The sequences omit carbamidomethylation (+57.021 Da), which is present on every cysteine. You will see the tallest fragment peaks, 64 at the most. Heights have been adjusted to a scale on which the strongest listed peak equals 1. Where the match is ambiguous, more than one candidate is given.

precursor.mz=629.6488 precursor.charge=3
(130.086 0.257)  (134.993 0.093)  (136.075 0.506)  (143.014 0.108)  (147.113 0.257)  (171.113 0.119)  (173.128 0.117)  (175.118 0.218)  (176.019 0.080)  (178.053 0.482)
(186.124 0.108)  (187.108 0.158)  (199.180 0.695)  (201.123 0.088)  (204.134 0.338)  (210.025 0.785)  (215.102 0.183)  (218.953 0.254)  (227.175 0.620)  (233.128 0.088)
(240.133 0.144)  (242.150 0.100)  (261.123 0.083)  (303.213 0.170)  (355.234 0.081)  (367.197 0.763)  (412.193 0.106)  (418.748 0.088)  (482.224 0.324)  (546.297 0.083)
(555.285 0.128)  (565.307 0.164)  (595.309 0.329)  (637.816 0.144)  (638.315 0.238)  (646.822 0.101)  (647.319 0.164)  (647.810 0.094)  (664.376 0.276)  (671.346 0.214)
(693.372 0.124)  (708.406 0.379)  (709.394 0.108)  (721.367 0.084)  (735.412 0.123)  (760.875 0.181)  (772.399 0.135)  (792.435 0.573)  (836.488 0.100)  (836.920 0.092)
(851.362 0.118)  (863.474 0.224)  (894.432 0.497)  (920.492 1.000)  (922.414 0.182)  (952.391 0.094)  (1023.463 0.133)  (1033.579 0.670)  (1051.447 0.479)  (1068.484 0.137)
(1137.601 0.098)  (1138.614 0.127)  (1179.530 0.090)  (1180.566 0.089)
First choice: VDEMRGYAEKLIDYGK (99%)
Mods: none | Molecular formula: C83H131N21O27S | Monoisotopic mass: 1885.9244 Da | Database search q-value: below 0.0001 | Source protein: Large ribosomal subunit protein bL17m (MRPL17, Q9NRX2) | Location: 49-64 | Protein's organism: Homo sapiens | Observed mass: 1885.925 Da | Residues the ladder does not order: M4-Y7, K10-L11
Fragment matches: 130.086: y1-17, 136.075: imm Y, 147.113: y1, 186.124: y2-18, 187.108: a2, 204.134: y2, 215.102: b2, 367.197: y3, 418.748: y7^2+, 482.224: y4, 595.309: y5, 637.816: b11-18^2+, 646.822: b11^2+, 760.875: b13^2+, 772.399: y13^2+, 836.488: y7, 836.920: y14^2+, 851.362: b7, 894.432: y15^2+, 922.414: b8, 1051.447: b9
Probable co-eluting peptide: LLLGAGAVAYGVR (2+), giving 175.118: y1, 227.175: b2, 565.307: y5, 664.376: y6, 735.412: y7, 792.435: y8, 863.474: y9, 920.492: y10, 1033.579: y11

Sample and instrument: The study covers Homo sapiens and Mus musculus. The digestion used trypsin. Source instrument: Q Exactive.